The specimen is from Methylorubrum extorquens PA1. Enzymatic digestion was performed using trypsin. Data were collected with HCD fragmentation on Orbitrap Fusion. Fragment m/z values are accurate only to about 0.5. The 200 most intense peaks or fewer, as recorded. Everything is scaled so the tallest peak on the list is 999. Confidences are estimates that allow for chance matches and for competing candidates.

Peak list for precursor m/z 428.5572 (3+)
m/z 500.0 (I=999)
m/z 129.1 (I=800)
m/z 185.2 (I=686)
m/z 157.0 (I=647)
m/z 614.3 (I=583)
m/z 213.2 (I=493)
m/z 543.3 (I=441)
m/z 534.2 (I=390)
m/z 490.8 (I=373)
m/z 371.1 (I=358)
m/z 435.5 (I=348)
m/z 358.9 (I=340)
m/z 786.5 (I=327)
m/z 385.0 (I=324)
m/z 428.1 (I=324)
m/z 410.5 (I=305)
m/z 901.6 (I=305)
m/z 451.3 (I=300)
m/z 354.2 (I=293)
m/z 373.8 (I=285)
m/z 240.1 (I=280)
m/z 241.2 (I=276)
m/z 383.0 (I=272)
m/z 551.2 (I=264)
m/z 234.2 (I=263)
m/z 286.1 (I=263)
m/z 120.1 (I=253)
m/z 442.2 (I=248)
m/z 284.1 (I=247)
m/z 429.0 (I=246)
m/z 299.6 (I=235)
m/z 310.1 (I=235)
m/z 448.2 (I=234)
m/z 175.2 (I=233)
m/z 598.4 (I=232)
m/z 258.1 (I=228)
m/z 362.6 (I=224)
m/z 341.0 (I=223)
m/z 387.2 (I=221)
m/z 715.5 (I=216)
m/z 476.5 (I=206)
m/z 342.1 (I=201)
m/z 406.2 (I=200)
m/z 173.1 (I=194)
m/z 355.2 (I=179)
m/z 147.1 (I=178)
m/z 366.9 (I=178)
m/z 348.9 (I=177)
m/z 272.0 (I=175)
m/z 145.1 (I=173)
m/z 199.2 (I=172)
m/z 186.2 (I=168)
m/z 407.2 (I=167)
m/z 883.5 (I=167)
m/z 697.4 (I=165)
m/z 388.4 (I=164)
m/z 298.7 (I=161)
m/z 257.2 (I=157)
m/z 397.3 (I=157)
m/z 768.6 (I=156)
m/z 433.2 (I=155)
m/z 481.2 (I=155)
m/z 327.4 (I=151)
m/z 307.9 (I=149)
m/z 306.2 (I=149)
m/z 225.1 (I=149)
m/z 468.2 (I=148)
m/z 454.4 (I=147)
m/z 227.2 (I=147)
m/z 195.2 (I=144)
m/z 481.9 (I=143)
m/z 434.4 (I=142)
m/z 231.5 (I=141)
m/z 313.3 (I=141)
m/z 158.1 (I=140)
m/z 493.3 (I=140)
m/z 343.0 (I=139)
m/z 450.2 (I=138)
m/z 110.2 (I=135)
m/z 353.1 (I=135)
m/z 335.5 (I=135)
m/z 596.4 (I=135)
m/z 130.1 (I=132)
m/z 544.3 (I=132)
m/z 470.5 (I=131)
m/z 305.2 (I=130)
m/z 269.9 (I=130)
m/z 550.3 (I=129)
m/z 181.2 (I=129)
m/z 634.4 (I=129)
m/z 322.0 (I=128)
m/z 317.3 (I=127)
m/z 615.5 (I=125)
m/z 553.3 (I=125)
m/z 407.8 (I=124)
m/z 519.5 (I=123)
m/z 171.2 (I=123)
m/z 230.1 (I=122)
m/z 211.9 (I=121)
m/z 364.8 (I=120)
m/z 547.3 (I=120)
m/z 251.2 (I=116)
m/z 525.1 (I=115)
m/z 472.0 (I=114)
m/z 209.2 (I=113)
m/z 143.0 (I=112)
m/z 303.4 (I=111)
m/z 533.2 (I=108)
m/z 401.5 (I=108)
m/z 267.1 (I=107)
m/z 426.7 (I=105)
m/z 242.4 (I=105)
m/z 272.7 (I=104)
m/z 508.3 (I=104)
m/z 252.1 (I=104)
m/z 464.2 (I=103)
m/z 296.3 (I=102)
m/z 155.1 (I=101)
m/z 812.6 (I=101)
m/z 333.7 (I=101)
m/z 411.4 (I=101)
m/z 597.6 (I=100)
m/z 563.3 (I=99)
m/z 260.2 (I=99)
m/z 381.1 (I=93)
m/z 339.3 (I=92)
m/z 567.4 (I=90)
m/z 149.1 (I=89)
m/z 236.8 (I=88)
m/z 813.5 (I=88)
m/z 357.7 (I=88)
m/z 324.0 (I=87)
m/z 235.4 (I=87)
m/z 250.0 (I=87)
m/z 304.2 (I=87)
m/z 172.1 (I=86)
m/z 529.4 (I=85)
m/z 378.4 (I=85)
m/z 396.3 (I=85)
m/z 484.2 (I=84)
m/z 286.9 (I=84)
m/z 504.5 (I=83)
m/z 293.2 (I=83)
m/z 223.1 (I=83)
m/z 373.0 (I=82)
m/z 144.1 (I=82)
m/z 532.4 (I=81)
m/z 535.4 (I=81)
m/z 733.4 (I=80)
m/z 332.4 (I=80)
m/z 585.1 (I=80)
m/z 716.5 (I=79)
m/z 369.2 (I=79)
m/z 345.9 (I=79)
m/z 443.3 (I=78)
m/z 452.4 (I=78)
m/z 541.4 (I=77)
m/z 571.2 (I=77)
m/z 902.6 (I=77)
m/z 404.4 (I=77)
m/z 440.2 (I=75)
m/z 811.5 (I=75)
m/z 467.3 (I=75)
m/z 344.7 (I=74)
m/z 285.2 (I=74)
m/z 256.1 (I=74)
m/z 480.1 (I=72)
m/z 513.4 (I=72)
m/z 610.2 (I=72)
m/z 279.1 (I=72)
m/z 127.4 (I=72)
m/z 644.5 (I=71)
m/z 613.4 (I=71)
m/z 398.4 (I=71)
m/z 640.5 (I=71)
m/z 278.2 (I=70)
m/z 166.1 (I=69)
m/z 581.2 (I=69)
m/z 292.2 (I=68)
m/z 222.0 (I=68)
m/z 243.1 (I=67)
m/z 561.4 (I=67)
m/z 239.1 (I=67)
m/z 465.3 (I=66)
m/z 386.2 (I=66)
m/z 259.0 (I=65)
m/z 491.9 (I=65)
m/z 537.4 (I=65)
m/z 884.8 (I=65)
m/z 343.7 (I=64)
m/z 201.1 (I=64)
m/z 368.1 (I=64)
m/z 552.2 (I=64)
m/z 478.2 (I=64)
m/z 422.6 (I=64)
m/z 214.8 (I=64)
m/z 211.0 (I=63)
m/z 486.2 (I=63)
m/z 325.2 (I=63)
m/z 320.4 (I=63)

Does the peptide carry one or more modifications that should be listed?
No modification to report.

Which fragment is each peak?
147.1 y1+ +K
234.2 y2+ +S
371.1 y3+ +H
442.2 y4+ +A
543.3 y5+ +T
614.3 y6+ +A
307.9 y6++
715.5 y7+ +T
786.5 y8+ +A
901.6 y9+ +D
451.3 y9++
500.0 y10++ +P
550.3 y11++ +T
185.2 b2+ +LA
286.1 b3+ +T
129.1 y1-H2O+
157.0 a2+
110.2 Imm-H
443.3 y4+ M+1
544.3 y5+ M+1
615.5 y6+ M+1
716.5 y7+ M+1
902.6 y9+ M+1

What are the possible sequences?
1. LATPDATATAHSK, probability 99%

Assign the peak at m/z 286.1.
Peak at m/z 286.1, assigned b3+: the first 3 residues (LAT), charge 1+.